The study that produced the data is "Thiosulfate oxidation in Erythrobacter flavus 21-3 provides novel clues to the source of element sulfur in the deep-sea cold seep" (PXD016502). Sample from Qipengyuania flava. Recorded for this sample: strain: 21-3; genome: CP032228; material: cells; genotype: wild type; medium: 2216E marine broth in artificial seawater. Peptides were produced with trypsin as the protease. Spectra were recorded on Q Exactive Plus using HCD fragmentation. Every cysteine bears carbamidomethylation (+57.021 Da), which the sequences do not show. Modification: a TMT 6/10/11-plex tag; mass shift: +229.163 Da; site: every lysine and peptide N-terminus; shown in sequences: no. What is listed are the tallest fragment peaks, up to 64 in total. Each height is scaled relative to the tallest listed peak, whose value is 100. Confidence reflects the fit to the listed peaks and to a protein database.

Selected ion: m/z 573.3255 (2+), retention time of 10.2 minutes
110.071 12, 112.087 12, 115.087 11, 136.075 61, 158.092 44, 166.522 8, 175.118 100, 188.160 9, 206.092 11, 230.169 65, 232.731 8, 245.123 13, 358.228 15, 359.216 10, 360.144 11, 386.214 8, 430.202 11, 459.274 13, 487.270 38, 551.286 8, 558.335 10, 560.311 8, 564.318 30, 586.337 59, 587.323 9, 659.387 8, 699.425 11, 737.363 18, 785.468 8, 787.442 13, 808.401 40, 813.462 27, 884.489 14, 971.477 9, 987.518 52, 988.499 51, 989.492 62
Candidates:
- EQVINASR - confident
Mods: only the fixed ones
Chemical formula: C45[13C]4H85N14[15N]O16
Theoretical neutral mass: 1144.6403 Da
Backbone bonds with an ion: 7 of 7
Measured neutral mass: 1144.636 Da
Peak labels:
- imm R-NH3, 112.09
- y1-NH3, 158.09
- y1, 175.12
- cleaved tag, 230.17
- y2-NH3, 245.12
- b1, 359.22
- y4-NH3, 430.20
- a2, 459.27
- b2, 487.27
- a3, 558.34
- y5, 560.31
- p-H2O^2, 564.32
- b3, 586.34
- y6, 659.39
- b4, 699.43
- a5, 785.47
- y7, 787.44
- b5, 813.46
- b6, 884.49